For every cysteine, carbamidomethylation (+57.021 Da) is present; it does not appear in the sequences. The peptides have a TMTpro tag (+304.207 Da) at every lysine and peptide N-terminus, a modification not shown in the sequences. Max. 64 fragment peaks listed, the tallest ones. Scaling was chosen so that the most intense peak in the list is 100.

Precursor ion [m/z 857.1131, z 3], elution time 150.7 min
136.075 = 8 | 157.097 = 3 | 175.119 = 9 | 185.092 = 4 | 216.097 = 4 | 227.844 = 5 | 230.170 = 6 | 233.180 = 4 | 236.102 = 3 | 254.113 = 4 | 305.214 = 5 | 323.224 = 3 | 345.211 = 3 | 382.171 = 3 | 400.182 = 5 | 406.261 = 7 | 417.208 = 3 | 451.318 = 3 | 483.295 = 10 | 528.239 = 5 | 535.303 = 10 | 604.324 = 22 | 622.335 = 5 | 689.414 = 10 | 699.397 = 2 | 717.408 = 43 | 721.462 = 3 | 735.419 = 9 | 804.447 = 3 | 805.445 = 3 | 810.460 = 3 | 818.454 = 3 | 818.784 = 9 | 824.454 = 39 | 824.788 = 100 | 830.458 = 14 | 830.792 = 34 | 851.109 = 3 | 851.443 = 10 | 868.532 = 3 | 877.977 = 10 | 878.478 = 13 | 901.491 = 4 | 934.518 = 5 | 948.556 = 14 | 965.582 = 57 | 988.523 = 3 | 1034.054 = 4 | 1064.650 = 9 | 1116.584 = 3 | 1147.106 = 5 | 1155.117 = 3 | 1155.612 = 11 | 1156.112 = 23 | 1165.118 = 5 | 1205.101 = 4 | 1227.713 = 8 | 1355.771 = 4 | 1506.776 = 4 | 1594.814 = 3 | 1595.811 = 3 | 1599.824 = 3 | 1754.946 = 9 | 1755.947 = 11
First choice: TES(ph)LPSSQQYVPFGGKR
Estimated confidence: 80%
Competing matches: TESLPS(ph)SQQYVPFGGKR (confidence 15%)
The fragments leave the site open.
Protein match: Rho guanine nucleotide exchange factor TIAM1 (TIAM1, Q13009)
Species: Homo sapiens
Precursor neutral mass: 2568.317 Da
Fragment matches for the leading candidate:
175.119 → y1+
721.462 → y4+
868.532 → y5+
965.582 → y6+
483.295 → y6++
1064.650 → y7+
1227.713 → y8+
1355.771 → y9+
1754.946 → y13+
877.977 → y13++
934.518 → y14++
406.261 → b1+
535.303 → b2+
948.556 → y6-NH3+
604.324 → b3-H3PO4+
717.408 → b4-H3PO4+
901.491 → b6-H3PO4+
988.523 → b7-H3PO4+
1116.584 → b8-H3PO4+
1506.776 → b11-H3PO4+
824.454 → p-H3PO4+++
851.109 → p-H2O+++
851.443 → p-NH3+++
157.097 → PS-CO internal
185.092 → PS internal
216.097 → SQ internal
400.182 → PSSQ internal
528.239 → PSSQQ internal
136.075 → imm Y
305.214 → cleaved tag
824.788 → p-H3PO4+++ M+1
878.478 → y13++ M+1
1755.947 → y13+ M+1

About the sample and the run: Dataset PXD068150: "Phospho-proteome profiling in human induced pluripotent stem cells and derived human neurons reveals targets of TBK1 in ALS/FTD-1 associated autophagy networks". The sample was sourced from Homo sapiens. Conditions of this sample: method: TMTpro 18-plex, Orbitrap HCD MS2. Proteins were subjected to digestion with trypsin. Fragmented using HCD.